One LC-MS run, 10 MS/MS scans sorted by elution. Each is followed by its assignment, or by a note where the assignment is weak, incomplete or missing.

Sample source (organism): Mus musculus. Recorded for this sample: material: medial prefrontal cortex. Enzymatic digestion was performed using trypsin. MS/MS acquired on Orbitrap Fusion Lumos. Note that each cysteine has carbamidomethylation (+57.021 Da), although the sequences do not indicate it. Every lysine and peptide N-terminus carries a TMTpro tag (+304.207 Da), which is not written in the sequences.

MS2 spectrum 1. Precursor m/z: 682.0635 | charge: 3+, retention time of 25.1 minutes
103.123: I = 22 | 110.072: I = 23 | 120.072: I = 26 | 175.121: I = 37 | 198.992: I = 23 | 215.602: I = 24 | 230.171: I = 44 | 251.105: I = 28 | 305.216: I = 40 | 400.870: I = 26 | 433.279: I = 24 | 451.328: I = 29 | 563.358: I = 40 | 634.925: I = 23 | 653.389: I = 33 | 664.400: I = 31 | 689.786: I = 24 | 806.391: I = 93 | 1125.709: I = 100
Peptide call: QEEDIPPKVPQR (prob. 90%)
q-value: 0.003
From protein: Traf2 and NCK-interacting protein kinase (Tnik, P83510)
Protein's organism: Mus musculus
Fragment annotation:
103.123: I = 22 [unassigned] | 110.072: I = 23 [unassigned] | 120.072: I = 26 [unassigned] | 175.121: I = 37 [y1] | 198.992: I = 23 [unassigned] | 215.602: I = 24 [unassigned] | 230.171: I = 44 [unassigned] | 251.105: I = 28 [unassigned] | 305.216: I = 40 [whole tag] | 400.870: I = 26 [unassigned] | 433.279: I = 24 [b1] | 451.328: I = 29 [unassigned] | 563.358: I = 40 [y7²⁺] | 634.925: I = 23 [unassigned] | 653.389: I = 33 [unassigned] | 664.400: I = 31 [unassigned] | 689.786: I = 24 [unassigned] | 806.391: I = 93 [b4] | 1125.709: I = 100 [y7]

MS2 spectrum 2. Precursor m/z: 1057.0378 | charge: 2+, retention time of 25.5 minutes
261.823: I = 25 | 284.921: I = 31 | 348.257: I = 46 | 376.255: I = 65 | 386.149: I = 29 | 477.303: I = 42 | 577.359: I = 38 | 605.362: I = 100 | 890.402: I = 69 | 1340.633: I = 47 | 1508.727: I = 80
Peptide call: ATQPAGPPAQPCQLCGR (prob. 90%)
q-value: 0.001
Fragment annotation:
261.823: I = 25 [unassigned] | 284.921: I = 31 [unassigned] | 348.257: I = 46 [a1] | 376.255: I = 65 [b1] | 386.149: I = 29 [unassigned] | 477.303: I = 42 [b2] | 577.359: I = 38 [unassigned] | 605.362: I = 100 [b3] | 890.402: I = 69 [y7] | 1340.633: I = 47 [y12] | 1508.727: I = 80 [y14]

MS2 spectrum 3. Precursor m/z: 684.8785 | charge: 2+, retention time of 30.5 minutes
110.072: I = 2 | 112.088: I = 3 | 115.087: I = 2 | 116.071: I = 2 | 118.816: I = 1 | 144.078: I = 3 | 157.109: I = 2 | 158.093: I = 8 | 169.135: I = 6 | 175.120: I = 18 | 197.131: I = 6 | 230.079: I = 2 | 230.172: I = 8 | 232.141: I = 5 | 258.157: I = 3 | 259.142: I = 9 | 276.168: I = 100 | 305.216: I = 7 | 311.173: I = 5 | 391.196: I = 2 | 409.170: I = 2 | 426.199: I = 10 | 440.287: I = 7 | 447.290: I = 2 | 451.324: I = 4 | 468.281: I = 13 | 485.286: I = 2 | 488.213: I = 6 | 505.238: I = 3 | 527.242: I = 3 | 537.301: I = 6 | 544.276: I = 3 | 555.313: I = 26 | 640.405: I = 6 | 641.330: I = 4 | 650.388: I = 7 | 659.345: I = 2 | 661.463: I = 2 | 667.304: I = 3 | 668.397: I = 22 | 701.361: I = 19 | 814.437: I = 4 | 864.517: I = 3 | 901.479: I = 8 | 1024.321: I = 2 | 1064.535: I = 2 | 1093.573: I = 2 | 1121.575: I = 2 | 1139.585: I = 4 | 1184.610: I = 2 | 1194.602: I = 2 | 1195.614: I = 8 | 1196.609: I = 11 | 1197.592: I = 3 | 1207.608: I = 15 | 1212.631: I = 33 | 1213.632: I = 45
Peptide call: YSIPVNDTR (prob. 99%)
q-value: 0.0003
From protein: Cyclin-G-associated kinase (Gak, Q99KY4)
Protein's organism: Mus musculus
Fragment annotation:
110.072: I = 2 [unassigned] | 112.088: I = 3 [R-NH3 immonium] | 115.087: I = 2 [unassigned] | 116.071: I = 2 [unassigned] | 118.816: I = 1 [unassigned] | 144.078: I = 3 [unassigned] | 157.109: I = 2 [y1-H2O] | 158.093: I = 8 [y1-NH3] | 169.135: I = 6 [int PV-CO] | 175.120: I = 18 [y1] | 197.131: I = 6 [int PV] | 230.079: I = 2 [int ND] | 230.172: I = 8 [unassigned] | 232.141: I = 5 [unassigned] | 258.157: I = 3 [y2-H2O] | 259.142: I = 9 [y2-NH3] | 276.168: I = 100 [y2] | 305.216: I = 7 [whole tag] | 311.173: I = 5 [int PVN] | 391.196: I = 2 [y3] | 409.170: I = 2 [unassigned] | 426.199: I = 10 [int PVND] | 440.287: I = 7 [a1] | 447.290: I = 2 [unassigned] | 451.324: I = 4 [unassigned] | 468.281: I = 13 [b1] | 485.286: I = 2 [unassigned] | 488.213: I = 6 [y4-NH3] | 505.238: I = 3 [y4] | 527.242: I = 3 [unassigned] | 537.301: I = 6 [b2-H2O] | 544.276: I = 3 [unassigned] | 555.313: I = 26 [b2] | 640.405: I = 6 [a3] | 641.330: I = 4 [unassigned] | 650.388: I = 7 [b3-H2O] | 659.345: I = 2 [unassigned] | 661.463: I = 2 [unassigned] | 667.304: I = 3 [unassigned] | 668.397: I = 22 [b3] | 701.361: I = 19 [y6] | 814.437: I = 4 [unassigned] | 864.517: I = 3 [b5] | 901.479: I = 8 [y8] | 1024.321: I = 2 [unassigned] | 1064.535: I = 2 [unassigned] | 1093.573: I = 2 [unassigned] | 1121.575: I = 2 [unassigned] | 1139.585: I = 4 [unassigned] | 1184.610: I = 2 [unassigned] | 1194.602: I = 2 [unassigned] | 1195.614: I = 8 [unassigned] | 1196.609: I = 11 [unassigned] | 1197.592: I = 3 [unassigned] | 1207.608: I = 15 [unassigned] | 1212.631: I = 33 [unassigned] | 1213.632: I = 45 [unassigned]

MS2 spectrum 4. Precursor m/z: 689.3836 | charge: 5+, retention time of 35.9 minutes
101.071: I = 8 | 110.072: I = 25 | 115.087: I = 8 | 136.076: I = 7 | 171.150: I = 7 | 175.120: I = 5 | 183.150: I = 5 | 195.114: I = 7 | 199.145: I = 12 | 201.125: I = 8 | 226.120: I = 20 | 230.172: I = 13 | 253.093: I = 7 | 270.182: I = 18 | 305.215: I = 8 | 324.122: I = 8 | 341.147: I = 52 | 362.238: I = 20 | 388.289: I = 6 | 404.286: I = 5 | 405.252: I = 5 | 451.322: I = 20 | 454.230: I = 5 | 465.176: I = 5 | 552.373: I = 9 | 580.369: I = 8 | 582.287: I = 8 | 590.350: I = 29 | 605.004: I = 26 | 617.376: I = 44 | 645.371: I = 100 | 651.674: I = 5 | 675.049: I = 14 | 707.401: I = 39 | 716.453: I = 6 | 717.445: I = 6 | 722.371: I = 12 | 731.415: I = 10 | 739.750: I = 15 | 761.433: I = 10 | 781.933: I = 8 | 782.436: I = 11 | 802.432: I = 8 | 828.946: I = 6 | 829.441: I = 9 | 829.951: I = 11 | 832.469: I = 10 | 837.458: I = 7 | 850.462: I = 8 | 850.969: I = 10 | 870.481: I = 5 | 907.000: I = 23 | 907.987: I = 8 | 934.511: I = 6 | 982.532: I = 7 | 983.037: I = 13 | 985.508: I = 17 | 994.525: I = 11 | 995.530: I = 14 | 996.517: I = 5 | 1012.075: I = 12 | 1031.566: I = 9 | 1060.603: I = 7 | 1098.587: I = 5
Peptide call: GPWPQDLQPPPLPGHHKDEQEK (prob. 99%)
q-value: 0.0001
From protein: Spectrin beta chain (Sptb, Q3UGX2)
Protein's organism: Mus musculus
Fragment annotation:
101.071: I = 8 [Q immonium] | 110.072: I = 25 [H immonium] | 115.087: I = 8 [unassigned] | 136.076: I = 7 [unassigned] | 171.150: I = 7 [unassigned] | 175.120: I = 5 [unassigned] | 183.150: I = 5 [unassigned] | 195.114: I = 7 [int PP] | 199.145: I = 12 [unassigned] | 201.125: I = 8 [unassigned] | 226.120: I = 20 [int PQ] | 230.172: I = 13 [unassigned] | 253.093: I = 7 [unassigned] | 270.182: I = 18 [unassigned] | 305.215: I = 8 [whole tag] | 324.122: I = 8 [unassigned] | 341.147: I = 52 [int PQD] | 362.238: I = 20 [b1] | 388.289: I = 6 [unassigned] | 404.286: I = 5 [unassigned] | 405.252: I = 5 [int PPPL] | 451.322: I = 20 [y1] | 454.230: I = 5 [int PQDL] | 465.176: I = 5 [unassigned] | 552.373: I = 9 [unassigned] | 580.369: I = 8 [y2] | 582.287: I = 8 [int PQDLQ] | 590.350: I = 29 [unassigned] | 605.004: I = 26 [y10³⁺] | 617.376: I = 44 [a3] | 645.371: I = 100 [b3] | 651.674: I = 5 [unassigned] | 675.049: I = 14 [y12³⁺] | 707.401: I = 39 [y13³⁺] | 716.453: I = 6 [unassigned] | 717.445: I = 6 [unassigned] | 722.371: I = 12 [unassigned] | 731.415: I = 10 [unassigned] | 739.750: I = 15 [y14³⁺] | 761.433: I = 10 [y7²⁺] | 781.933: I = 8 [unassigned] | 782.436: I = 11 [y15³⁺] | 802.432: I = 8 [unassigned] | 828.946: I = 6 [unassigned] | 829.441: I = 9 [unassigned] | 829.951: I = 11 [y8²⁺] | 832.469: I = 10 [unassigned] | 837.458: I = 7 [y4] | 850.462: I = 8 [unassigned] | 850.969: I = 10 [unassigned] | 870.481: I = 5 [b5] | 907.000: I = 23 [y10²⁺] | 907.987: I = 8 [unassigned] | 934.511: I = 6 [unassigned] | 982.532: I = 7 [unassigned] | 983.037: I = 13 [unassigned] | 985.508: I = 17 [b6] | 994.525: I = 11 [unassigned] | 995.530: I = 14 [y20³⁺] | 996.517: I = 5 [unassigned] | 1012.075: I = 12 [y12²⁺] | 1031.566: I = 9 [unassigned] | 1060.603: I = 7 [y13²⁺] | 1098.587: I = 5 [b7]

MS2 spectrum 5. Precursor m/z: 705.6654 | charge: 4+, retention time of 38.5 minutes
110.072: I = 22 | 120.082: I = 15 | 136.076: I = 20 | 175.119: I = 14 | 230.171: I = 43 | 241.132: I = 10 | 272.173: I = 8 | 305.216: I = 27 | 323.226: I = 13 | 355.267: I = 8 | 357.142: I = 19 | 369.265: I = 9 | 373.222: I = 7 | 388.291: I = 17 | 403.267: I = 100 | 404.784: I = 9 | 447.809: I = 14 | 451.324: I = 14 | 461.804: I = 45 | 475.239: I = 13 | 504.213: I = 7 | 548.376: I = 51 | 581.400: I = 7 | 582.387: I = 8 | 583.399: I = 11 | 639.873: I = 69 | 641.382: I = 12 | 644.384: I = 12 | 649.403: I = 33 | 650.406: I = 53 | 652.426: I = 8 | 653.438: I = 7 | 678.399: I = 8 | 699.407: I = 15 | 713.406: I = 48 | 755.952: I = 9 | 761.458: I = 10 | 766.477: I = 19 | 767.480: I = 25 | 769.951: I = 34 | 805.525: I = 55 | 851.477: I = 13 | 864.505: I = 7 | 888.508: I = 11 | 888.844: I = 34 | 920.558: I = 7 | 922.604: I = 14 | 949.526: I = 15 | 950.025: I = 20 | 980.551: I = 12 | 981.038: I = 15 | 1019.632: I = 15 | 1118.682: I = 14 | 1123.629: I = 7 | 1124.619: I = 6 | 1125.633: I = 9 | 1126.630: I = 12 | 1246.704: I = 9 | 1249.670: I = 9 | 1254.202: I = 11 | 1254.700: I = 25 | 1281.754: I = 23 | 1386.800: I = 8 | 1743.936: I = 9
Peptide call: KANPGSDFIYVVDTRPK (prob. 99%)
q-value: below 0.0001
From protein: Phosphatidylinositol-3-phosphate phosphatase MTMR7 (Mtmr7, Q9Z2C9)
Protein's organism: Mus musculus
Fragment annotation:
110.072: I = 22 [unassigned] | 120.082: I = 15 [F immonium] | 136.076: I = 20 [Y immonium] | 175.119: I = 14 [unassigned] | 230.171: I = 43 [unassigned] | 241.132: I = 10 [unassigned] | 272.173: I = 8 [unassigned] | 305.216: I = 27 [whole tag] | 323.226: I = 13 [unassigned] | 355.267: I = 8 [unassigned] | 357.142: I = 19 [int PGSD] | 369.265: I = 9 [b1²⁺] | 373.222: I = 7 [unassigned] | 388.291: I = 17 [unassigned] | 403.267: I = 100 [y4²⁺] | 404.784: I = 9 [b2²⁺] | 447.809: I = 14 [unassigned] | 451.324: I = 14 [y1] | 461.804: I = 45 [b3²⁺] | 475.239: I = 13 [unassigned] | 504.213: I = 7 [int PGSDF] | 548.376: I = 51 [y2] | 581.400: I = 7 [unassigned] | 582.387: I = 8 [unassigned] | 583.399: I = 11 [unassigned] | 639.873: I = 69 [b7²⁺] | 641.382: I = 12 [y8²⁺] | 644.384: I = 12 [unassigned] | 649.403: I = 33 [unassigned] | 650.406: I = 53 [unassigned] | 652.426: I = 8 [unassigned] | 653.438: I = 7 [unassigned] | 678.399: I = 8 [unassigned] | 699.407: I = 15 [unassigned] | 713.406: I = 48 [b8²⁺] | 755.952: I = 9 [unassigned] | 761.458: I = 10 [unassigned] | 766.477: I = 19 [unassigned] | 767.480: I = 25 [unassigned] | 769.951: I = 34 [b9²⁺] | 805.525: I = 55 [y4] | 851.477: I = 13 [b10²⁺] | 864.505: I = 7 [unassigned] | 888.508: I = 11 [unassigned] | 888.844: I = 34 [unassigned] | 920.558: I = 7 [y5] | 922.604: I = 14 [b3] | 949.526: I = 15 [y14²⁺] | 950.025: I = 20 [y14²⁺ isotope] | 980.551: I = 12 [unassigned] | 981.038: I = 15 [unassigned] | 1019.632: I = 15 [y6] | 1118.682: I = 14 [y7] | 1123.629: I = 7 [unassigned] | 1124.619: I = 6 [unassigned] | 1125.633: I = 9 [unassigned] | 1126.630: I = 12 [unassigned] | 1246.704: I = 9 [unassigned] | 1249.670: I = 9 [unassigned] | 1254.202: I = 11 [unassigned] | 1254.700: I = 25 [unassigned] | 1281.754: I = 23 [y8] | 1386.800: I = 8 [unassigned] | 1743.936: I = 9 [unassigned]

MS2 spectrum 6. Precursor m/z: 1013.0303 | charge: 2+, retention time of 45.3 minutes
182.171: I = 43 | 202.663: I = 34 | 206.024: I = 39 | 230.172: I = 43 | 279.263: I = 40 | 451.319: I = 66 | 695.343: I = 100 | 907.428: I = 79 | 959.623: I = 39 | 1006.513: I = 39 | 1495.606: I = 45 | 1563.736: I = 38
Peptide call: MSGDPDVLEYYK (prob. 90%)
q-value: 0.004
From protein: GRB2-associated-binding protein 2 (Gab2, Q9Z1S8)
Protein's organism: Mus musculus
Fragment annotation:
182.171: I = 43 [unassigned] | 202.663: I = 34 [unassigned] | 206.024: I = 39 [unassigned] | 230.172: I = 43 [unassigned] | 279.263: I = 40 [unassigned] | 451.319: I = 66 [y1] | 695.343: I = 100 [b4] | 907.428: I = 79 [b6] | 959.623: I = 39 [unassigned] | 1006.513: I = 39 [unassigned] | 1495.606: I = 45 [unassigned] | 1563.736: I = 38 [unassigned]

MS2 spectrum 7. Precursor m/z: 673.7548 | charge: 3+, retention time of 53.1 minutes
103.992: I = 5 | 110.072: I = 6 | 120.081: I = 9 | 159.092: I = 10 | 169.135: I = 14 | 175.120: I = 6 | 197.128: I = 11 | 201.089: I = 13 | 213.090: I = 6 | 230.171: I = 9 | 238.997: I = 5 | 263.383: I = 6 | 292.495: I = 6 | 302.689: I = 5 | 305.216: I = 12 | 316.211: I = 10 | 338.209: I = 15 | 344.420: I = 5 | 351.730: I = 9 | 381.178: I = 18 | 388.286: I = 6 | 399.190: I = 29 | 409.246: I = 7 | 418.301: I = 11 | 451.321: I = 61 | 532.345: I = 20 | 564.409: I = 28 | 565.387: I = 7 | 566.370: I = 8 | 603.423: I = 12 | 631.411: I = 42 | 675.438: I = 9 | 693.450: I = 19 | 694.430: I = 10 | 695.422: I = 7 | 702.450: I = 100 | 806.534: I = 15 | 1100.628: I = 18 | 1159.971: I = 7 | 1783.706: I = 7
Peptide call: LNVAPVSDIIEIK (prob. 99%)
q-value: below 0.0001
From protein: Electron transfer flavoprotein subunit alpha, mitochondrial (Etfa, Q99LC5)
Protein's organism: Mus musculus
Fragment annotation:
103.992: I = 5 [unassigned] | 110.072: I = 6 [unassigned] | 120.081: I = 9 [unassigned] | 159.092: I = 10 [unassigned] | 169.135: I = 14 [int PV-CO] | 175.120: I = 6 [unassigned] | 197.128: I = 11 [int PV] | 201.089: I = 13 [unassigned] | 213.090: I = 6 [unassigned] | 230.171: I = 9 [unassigned] | 238.997: I = 5 [unassigned] | 263.383: I = 6 [unassigned] | 292.495: I = 6 [unassigned] | 302.689: I = 5 [unassigned] | 305.216: I = 12 [whole tag] | 316.211: I = 10 [unassigned] | 338.209: I = 15 [unassigned] | 344.420: I = 5 [unassigned] | 351.730: I = 9 [unassigned] | 381.178: I = 18 [unassigned] | 388.286: I = 6 [unassigned] | 399.190: I = 29 [int PVSD] | 409.246: I = 7 [unassigned] | 418.301: I = 11 [b1] | 451.321: I = 61 [y1] | 532.345: I = 20 [b2] | 564.409: I = 28 [y2] | 565.387: I = 7 [unassigned] | 566.370: I = 8 [unassigned] | 603.423: I = 12 [a3] | 631.411: I = 42 [b3] | 675.438: I = 9 [y3-H2O] | 693.450: I = 19 [y3] | 694.430: I = 10 [unassigned] | 695.422: I = 7 [unassigned] | 702.450: I = 100 [b4] | 806.534: I = 15 [y4] | 1100.628: I = 18 [b8] | 1159.971: I = 7 [unassigned] | 1783.706: I = 7 [unassigned]

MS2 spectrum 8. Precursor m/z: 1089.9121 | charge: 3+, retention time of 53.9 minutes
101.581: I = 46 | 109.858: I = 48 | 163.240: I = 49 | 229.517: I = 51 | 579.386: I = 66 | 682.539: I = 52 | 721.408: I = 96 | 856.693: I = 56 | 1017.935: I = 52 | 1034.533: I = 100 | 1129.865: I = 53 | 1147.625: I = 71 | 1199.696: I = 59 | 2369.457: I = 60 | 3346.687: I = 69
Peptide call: LTSDPTDIPVVCLESDNGNIMIQK (prob. 60%)
Fragment annotation:
101.581: I = 46 [unassigned] | 109.858: I = 48 [unassigned] | 163.240: I = 49 [unassigned] | 229.517: I = 51 [unassigned] | 579.386: I = 66 [y2] | 682.539: I = 52 [unassigned] | 721.408: I = 96 [b4] | 856.693: I = 56 [unassigned] | 1017.935: I = 52 [unassigned] | 1034.533: I = 100 [b7] | 1129.865: I = 53 [unassigned] | 1147.625: I = 71 [b8] | 1199.696: I = 59 [unassigned] | 2369.457: I = 60 [unassigned] | 3346.687: I = 69 [unassigned]

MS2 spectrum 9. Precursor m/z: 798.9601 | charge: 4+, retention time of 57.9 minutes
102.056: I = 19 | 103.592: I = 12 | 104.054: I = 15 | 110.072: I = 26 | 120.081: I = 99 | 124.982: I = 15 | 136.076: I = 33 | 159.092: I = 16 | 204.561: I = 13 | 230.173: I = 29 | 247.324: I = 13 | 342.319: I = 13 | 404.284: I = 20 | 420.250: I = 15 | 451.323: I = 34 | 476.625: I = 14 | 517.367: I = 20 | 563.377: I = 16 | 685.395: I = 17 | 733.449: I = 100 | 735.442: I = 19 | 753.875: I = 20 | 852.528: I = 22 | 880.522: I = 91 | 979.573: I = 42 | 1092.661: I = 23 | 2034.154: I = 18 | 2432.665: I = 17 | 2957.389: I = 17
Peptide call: VISEFVIPSVYWVEDQNKK (prob. 90%)
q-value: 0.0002
From protein: E3 ubiquitin-protein ligase makorin-2 (Mkrn2, Q9ERV1)
Protein's organism: Mus musculus
Fragment annotation:
102.056: I = 19 [E immonium] | 103.592: I = 12 [unassigned] | 104.054: I = 15 [unassigned] | 110.072: I = 26 [unassigned] | 120.081: I = 99 [F immonium] | 124.982: I = 15 [unassigned] | 136.076: I = 33 [Y immonium] | 159.092: I = 16 [W immonium] | 204.561: I = 13 [unassigned] | 230.173: I = 29 [unassigned] | 247.324: I = 13 [unassigned] | 342.319: I = 13 [unassigned] | 404.284: I = 20 [b1] | 420.250: I = 15 [unassigned] | 451.323: I = 34 [y1] | 476.625: I = 14 [unassigned] | 517.367: I = 20 [b2] | 563.377: I = 16 [unassigned] | 685.395: I = 17 [y6²⁺] | 733.449: I = 100 [b4] | 735.442: I = 19 [unassigned] | 753.875: I = 20 [unassigned] | 852.528: I = 22 [unassigned] | 880.522: I = 91 [b5] | 979.573: I = 42 [b6] | 1092.661: I = 23 [b7] | 2034.154: I = 18 [unassigned] | 2432.665: I = 17 [unassigned] | 2957.389: I = 17 [unassigned]

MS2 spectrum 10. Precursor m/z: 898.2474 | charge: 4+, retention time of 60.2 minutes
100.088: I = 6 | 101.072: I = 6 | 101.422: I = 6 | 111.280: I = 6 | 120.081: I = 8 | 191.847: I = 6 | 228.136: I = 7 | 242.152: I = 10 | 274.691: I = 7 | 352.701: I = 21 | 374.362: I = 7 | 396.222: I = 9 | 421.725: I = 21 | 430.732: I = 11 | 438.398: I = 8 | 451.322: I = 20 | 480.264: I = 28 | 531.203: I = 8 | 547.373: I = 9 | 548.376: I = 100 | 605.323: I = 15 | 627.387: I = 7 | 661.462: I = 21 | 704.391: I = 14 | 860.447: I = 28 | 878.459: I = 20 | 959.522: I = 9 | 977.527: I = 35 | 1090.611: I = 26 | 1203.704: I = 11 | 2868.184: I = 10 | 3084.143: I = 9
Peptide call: NEGVSSVLLGASNAEQLMENIGAIQVLPK (prob. 90%)
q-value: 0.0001
From protein: Voltage-gated potassium channel subunit beta-2 (Kcnab2, P62482)
Protein's organism: Mus musculus
Fragment annotation:
100.088: I = 6 [unassigned] | 101.072: I = 6 [Q immonium] | 101.422: I = 6 [unassigned] | 111.280: I = 6 [unassigned] | 120.081: I = 8 [unassigned] | 191.847: I = 6 [unassigned] | 228.136: I = 7 [int NI] | 242.152: I = 10 [int QL] | 274.691: I = 7 [y2²⁺] | 352.701: I = 21 [unassigned] | 374.362: I = 7 [unassigned] | 396.222: I = 9 [unassigned] | 421.725: I = 21 [unassigned] | 430.732: I = 11 [unassigned] | 438.398: I = 8 [unassigned] | 451.322: I = 20 [y1] | 480.264: I = 28 [unassigned] | 531.203: I = 8 [unassigned] | 547.373: I = 9 [unassigned] | 548.376: I = 100 [y2] | 605.323: I = 15 [b3] | 627.387: I = 7 [unassigned] | 661.462: I = 21 [y3] | 704.391: I = 14 [b4] | 860.447: I = 28 [b6-H2O] | 878.459: I = 20 [b6] | 959.522: I = 9 [b7-H2O] | 977.527: I = 35 [b7] | 1090.611: I = 26 [b8] | 1203.704: I = 11 [b9] | 2868.184: I = 10 [unassigned] | 3084.143: I = 9 [unassigned]